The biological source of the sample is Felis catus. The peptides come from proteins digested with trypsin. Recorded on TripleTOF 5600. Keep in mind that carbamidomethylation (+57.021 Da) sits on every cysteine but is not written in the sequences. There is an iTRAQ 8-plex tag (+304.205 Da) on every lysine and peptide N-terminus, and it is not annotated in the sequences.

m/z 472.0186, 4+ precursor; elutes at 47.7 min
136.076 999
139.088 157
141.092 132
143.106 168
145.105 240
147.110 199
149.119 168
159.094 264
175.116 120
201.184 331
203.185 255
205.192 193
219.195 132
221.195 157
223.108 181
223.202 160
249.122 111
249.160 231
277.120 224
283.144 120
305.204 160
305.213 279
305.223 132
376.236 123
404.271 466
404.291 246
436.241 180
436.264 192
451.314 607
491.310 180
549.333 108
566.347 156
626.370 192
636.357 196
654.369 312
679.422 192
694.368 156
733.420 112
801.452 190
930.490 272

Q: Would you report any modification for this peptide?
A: None.

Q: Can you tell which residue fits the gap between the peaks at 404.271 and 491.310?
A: With a residue mass of 87.032, serine (S) matches the gap of 87.039.

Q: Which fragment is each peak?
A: 451.314: y1 +K; 566.347: y2 +D; 679.422: y3 +L; 404.271: b1 +V; 491.310: b2 +S; 654.369: b3 +Y; 801.452: b4 +F; 930.490: b5 +E; 636.357: b3-H2O; 626.370: a3; 136.076: Imm-Y; 305.213: tag ion

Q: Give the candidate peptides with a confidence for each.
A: VSYFEIYLDK (prob. 99%)

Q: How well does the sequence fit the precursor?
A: The calculated m/z equals 472.0196; accordingly, the error equals -2.2 ppm.

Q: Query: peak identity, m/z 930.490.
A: m/z 930.490 is identified as b5, representing the first 5 residues (VSYFE), charge 1+.

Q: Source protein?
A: Kinesin motor domain-containing protein (KIF5A, A0ABI7Z1V1), residues 133 to 142 (not unique: other genes encoding it, 2).